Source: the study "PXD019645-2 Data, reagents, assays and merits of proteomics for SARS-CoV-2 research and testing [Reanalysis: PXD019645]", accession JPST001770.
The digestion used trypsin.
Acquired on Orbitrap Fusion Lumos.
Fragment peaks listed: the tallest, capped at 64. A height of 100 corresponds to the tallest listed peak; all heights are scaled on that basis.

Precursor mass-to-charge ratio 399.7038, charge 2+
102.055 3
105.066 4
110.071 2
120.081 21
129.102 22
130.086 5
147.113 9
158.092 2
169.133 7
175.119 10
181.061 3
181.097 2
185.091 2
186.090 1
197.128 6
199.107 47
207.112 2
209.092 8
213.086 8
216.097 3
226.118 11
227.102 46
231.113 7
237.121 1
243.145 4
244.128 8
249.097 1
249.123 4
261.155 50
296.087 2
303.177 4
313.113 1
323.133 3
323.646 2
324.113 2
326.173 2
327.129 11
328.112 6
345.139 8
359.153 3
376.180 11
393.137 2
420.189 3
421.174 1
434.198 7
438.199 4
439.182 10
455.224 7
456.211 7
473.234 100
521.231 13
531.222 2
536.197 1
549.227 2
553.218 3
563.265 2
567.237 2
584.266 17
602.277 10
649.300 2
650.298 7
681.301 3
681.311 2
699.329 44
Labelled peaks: {"y1": 147.11, "y2": 261.16, "y3": 376.18, "y4": 473.23, "y4++": 237.12, "y5": 602.28, "y6": 699.33, "b2": 197.13, "b3": 326.17, "y1-H2O": 129.10, "y1-NH3": 130.09, "y2-H2O": 243.15, "y2-NH3": 244.13, "y3-NH3": 359.15, "y4-H2O": 455.22, "y4-NH3": 456.21, "y5-H2O": 584.27, "a2": 169.13, "int(PD-CO)": 185.09, "int(PE-CO)": 199.11, "int(PE-H2O)": 209.09, "int(PD)": 213.09, "int(PE)": 227.10, "int(PDN)": 327.13, "int(PEPD)": 439.18, "immonium E": 102.06}
Assignment: VPEPDNK
Reliability: firm
Elemental formula: C34H55N9O13
Monoisotopic mass: 797.3919 Da
Error: +1.4 ppm
Cleavages seen: 6 of 6
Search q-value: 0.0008
Observed mass: 797.393 Da
Order taken from the database: none